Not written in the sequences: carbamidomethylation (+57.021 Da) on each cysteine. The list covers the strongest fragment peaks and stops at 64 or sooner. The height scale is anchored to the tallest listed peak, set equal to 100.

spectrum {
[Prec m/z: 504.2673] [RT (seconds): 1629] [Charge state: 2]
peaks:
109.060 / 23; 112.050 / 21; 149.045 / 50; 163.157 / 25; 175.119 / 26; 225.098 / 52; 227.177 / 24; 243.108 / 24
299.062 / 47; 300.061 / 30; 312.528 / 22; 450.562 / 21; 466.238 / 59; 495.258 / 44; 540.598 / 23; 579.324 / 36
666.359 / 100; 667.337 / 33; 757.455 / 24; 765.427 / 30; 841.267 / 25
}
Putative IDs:
1. QNVSIFGSR, probability 0.99
Calculated monoisotopic mass: 1006.5196 Da; Mass error: +0.5 ppm; Explained intensity: 50%; Bonds covered: 5 of 8; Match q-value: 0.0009; Observed mass: 1006.520 Da; Stretches of unproven order: Q1-N2, F6-S8
Annotated peaks:
ion	m/z
y1+	175.119
y4+	466.238
y5+	579.324
y6+	666.359
y7+	765.427
b2+	243.108
b2-H2O+	225.098
precursor-H2O++	495.258

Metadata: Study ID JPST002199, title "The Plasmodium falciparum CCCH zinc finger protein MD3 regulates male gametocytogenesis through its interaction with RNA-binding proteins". Sample conditions: organism: Plasmodium falciparum. Protease used: trypsin. The method of fragmentation was HCD.